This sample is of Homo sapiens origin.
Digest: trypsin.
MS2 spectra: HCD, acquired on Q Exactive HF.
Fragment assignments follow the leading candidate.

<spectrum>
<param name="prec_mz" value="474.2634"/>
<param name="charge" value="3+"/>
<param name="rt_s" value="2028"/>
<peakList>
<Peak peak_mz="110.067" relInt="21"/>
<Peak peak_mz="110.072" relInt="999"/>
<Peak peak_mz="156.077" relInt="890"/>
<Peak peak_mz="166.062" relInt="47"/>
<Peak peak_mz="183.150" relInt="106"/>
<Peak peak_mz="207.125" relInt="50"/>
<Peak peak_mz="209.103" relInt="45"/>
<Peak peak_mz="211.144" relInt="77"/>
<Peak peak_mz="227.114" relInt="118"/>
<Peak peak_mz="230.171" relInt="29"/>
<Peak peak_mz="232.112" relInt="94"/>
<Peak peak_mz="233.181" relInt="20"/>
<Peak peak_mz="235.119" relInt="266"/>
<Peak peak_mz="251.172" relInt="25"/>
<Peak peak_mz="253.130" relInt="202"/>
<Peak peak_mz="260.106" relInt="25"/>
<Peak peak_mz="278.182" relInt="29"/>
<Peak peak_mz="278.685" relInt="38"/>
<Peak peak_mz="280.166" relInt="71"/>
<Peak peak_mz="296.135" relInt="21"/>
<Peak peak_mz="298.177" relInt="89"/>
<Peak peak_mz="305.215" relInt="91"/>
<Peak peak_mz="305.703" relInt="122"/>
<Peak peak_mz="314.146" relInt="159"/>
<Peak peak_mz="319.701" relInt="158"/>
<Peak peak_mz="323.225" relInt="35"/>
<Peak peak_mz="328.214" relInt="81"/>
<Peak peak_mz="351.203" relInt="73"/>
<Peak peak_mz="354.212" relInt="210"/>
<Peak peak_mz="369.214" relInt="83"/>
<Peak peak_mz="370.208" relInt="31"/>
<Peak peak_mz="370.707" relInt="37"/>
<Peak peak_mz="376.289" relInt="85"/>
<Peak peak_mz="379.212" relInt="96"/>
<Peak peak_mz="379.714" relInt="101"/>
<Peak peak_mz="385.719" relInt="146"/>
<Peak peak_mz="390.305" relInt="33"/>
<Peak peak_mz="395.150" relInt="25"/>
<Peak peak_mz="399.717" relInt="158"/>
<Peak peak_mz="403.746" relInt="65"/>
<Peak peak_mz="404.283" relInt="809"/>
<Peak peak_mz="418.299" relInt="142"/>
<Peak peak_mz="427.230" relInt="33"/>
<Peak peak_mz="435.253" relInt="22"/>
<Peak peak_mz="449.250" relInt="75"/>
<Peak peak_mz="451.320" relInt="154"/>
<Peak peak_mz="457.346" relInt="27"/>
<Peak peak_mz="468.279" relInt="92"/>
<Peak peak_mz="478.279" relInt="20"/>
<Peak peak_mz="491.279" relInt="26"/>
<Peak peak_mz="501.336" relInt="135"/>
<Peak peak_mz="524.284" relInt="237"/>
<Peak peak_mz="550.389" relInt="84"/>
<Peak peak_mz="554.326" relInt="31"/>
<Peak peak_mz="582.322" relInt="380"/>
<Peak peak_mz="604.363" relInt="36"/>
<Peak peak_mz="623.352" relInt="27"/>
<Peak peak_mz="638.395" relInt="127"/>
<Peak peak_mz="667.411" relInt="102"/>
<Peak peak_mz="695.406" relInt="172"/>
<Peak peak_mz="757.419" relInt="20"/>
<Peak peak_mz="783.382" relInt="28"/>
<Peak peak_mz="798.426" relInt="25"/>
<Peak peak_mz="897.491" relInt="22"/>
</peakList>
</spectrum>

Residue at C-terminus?
That is histidine (H).

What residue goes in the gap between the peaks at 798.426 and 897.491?
A residue mass of 99.068, that of valine (V), matches the observed gap of 99.065.

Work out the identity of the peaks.
110.07 [immonium H], 156.08 [y1+], 404.28 [b1+], 235.12 [int PH], 524.28 [y5+], 314.15 [y3+], 319.70 [b3++], 399.72 [b4++], 501.34 [b2+], 638.40 [b3+], 227.11 [y2+], 183.15 [int PI-CO], 232.11 [int C[+57.0215]V-CO], 305.22 [intact tag], 298.18 [int PIS], 376.29 [a1+], 369.21 [int PISA], 211.14 [int PI], 449.25 [b5++], 280.17 [int PIS-H2O], 207.13 [int PH-CO], 209.10 [y2-H2O+], 427.23 [y4+], 783.38 [y7+], 623.35 [y6+], 798.43 [b4+], 395.15 [int PHC[+57.0215]], 260.11 [int C[+57.0215]V], 897.49 [b5+], 296.14 [y3-H2O+]

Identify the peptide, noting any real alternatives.
[+304.2071]-VPHC[+57.0215]VPISAH (0.99)